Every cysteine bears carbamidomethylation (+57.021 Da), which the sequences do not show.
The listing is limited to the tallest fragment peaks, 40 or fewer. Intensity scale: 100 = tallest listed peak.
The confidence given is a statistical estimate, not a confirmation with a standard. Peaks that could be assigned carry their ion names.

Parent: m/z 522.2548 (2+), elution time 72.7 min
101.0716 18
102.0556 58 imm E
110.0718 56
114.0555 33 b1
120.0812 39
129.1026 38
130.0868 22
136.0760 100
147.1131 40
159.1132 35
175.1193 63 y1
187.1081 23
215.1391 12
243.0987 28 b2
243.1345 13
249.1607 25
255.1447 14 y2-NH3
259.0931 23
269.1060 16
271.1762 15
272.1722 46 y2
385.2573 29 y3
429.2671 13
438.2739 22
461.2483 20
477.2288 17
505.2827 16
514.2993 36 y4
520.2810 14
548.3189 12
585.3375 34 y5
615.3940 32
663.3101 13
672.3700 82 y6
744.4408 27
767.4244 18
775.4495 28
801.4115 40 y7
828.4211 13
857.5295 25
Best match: (ac)-AEESAELPR, probability 0.99
Modified residues: acetylation on the N-terminus
Chemical formula: C43H70N12O18
Calculated monoisotopic mass: 1042.4931 Da
Precursor mass error: +1.9 ppm
Explained intensity: 38%
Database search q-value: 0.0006
Order taken from the database: none

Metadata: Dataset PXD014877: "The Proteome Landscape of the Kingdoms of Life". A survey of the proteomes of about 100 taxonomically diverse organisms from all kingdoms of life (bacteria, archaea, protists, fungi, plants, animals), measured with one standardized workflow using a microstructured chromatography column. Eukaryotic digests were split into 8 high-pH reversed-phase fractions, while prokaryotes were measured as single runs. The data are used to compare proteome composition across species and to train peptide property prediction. Recorded for this sample: organism: Gallus gallus; fraction: high-pH fraction 7. Digested with trypsin. Tandem mass spectra were obtained on Q Exactive by means of HCD fragmentation.